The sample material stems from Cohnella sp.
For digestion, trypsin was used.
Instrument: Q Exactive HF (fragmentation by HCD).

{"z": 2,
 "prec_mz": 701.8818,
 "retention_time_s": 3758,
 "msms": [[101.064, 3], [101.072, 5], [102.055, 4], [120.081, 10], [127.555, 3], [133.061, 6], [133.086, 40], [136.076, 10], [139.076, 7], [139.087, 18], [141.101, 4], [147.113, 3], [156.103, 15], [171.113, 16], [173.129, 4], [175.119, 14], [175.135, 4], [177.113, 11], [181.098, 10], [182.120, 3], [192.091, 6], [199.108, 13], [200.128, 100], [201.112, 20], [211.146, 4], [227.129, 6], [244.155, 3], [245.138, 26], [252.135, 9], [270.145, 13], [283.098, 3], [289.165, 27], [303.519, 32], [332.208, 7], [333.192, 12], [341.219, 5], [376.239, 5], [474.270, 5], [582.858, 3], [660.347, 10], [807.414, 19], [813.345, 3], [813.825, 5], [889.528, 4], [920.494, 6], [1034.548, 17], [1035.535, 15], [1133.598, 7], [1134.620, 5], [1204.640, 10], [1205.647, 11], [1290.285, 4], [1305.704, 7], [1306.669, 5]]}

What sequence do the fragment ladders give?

The precursor is at m/z 701.8818, its charge is 2+, and its neutral mass is 1401.749 Da.

y ions in order from the C-terminus, measured from water plus a proton (19.018):
y1 175.119: +156.101 = R
y 474.270: +299.151 = a gap that could be L/I + W
y 660.347: +186.077 = W
y 807.414: +147.067 = F
y 920.494: +113.080 = L/I
y 1034.548: +114.054 = N
y 1133.598: +99.050 = V
y 1204.640: +71.042 = A
y 1305.704: +101.064 = T
From the end of the y ladder to the whole peptide (MH+): 97.05 = P

The b ions, taken from the N-terminus, build up from a proton (1.007):
b2 199.108: +198.101 = a gap that could be P + T
b3 270.145: +71.037 = A

These steps get as far as PTAVNLFW[299.151]R, leaving the gaps open. Leu and Ile weigh the same, so both are written L.

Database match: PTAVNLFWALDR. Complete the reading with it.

Gap 299.151 -> ALD (299.148)
The whole peptide comes to 1401.740 Da, against 1401.749 measured.

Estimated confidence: 0.99
Annotation: 175.12 y1 | 474.27 y4 | 660.35 y5 | 807.41 y6 | 920.49 y7 | 1034.55 y8 | 1133.60 y9 | 1204.64 y10 | 1305.70 y11 | 199.11 b2 | 270.15 b3 | 181.10 b2-H2O | 252.14 b3-H2O | 171.11 a2 | 120.08 imm(F) | 1205.65 y10 iso1